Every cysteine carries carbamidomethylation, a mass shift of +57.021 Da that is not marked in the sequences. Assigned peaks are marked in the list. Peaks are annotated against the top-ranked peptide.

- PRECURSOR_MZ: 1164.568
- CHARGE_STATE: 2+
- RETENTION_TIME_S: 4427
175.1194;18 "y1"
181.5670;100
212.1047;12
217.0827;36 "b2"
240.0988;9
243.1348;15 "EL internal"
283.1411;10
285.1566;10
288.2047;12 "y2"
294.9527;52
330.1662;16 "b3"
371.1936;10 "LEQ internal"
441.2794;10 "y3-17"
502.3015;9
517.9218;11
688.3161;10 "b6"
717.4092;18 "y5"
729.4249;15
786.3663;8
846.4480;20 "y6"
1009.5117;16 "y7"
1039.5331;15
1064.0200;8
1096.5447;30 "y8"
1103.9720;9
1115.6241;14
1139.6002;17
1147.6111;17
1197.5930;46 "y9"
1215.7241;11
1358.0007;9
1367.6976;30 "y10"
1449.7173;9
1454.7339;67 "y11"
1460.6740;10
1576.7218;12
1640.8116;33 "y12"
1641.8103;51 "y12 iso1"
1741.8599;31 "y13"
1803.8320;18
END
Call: SELEQTWSK[+42.0106]TSYEMQK[+42.0106]LR
Est. probability: 0.90
Next best: none in contention
Molecular formula: C101H158N26O35S
Calculated mass: 2327.1104 Da
Intensity explained: 55%
Bonds covered: 13 of 17
Protein: Phosphoribosylformylglycinamidine synthase (ADE6, P38972)
Species: Saccharomyces cerevisiae
Neutral mass: 2327.121 Da
Residues whose order the peaks leave open: S1-E2, E4-Q5, M14-K16

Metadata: Origin (species): Saccharomyces cerevisiae. Bead-beating lysis, reduction/alkylation, LysC digestion (or Sulfo-NHS acetylation plus trypsin for Lys variants), C18 stage-tip desalting; C18 nanoLC 95-min gradient, Orbitrap Eclipse data-dependent HCD MS/MS. Sample details: material: cells; medium: medium lacking leucine and uracil. The digestion used trypsin. MS/MS on Orbitrap Eclipse, fragmentation by HCD.